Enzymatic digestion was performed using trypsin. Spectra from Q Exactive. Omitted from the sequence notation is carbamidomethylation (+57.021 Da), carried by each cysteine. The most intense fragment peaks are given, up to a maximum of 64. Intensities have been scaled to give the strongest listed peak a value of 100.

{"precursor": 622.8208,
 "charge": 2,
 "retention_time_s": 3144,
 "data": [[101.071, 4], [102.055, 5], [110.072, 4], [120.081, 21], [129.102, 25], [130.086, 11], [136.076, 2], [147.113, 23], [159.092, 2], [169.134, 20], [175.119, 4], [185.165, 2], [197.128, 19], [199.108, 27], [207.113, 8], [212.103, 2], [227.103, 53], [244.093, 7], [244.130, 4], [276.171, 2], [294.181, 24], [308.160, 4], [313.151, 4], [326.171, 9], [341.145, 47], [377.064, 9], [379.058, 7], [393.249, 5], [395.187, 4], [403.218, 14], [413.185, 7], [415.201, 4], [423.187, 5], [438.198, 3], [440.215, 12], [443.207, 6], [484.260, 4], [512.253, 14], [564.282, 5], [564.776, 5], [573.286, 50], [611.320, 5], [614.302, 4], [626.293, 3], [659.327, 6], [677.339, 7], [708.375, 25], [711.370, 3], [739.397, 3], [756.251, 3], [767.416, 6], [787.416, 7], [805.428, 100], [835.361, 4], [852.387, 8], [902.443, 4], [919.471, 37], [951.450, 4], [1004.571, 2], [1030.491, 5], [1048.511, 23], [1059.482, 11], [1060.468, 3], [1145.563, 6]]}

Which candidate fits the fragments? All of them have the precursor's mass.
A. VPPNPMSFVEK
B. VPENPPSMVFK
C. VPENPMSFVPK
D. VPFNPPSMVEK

B = VPENPPSMVFK.

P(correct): 99%
Fragment matches: {"147.113": "y1", "294.181": "y2", "393.249": "y3", "611.320": "y5", "708.375": "y6", "805.428": "y7", "403.218": "y7++", "919.471": "y8", "1048.511": "y9", "1145.563": "y10", "573.286": "y10++", "197.128": "b2", "326.171": "b3", "440.215": "b4", "852.387": "b8", "129.102": "y1-H2O", "130.086": "y1-NH3", "276.171": "y2-H2O", "787.416": "y7-H2O", "902.443": "y8-NH3", "564.282": "y10-H2O++", "564.776": "y10-NH3++", "308.160": "b3-H2O", "423.187": "b4-NH3", "835.361": "b8-NH3", "169.134": "a2", "614.302": "precursor-NH3++", "199.108": "internal PE-CO", "212.103": "internal NP", "227.103": "internal PE", "244.093": "internal EN", "341.145": "internal PEN", "413.185": "internal PPSM", "415.201": "internal PSMV", "438.198": "internal PENP", "512.253": "internal PPSMV", "102.055": "immonium E", "120.081": "immonium F"}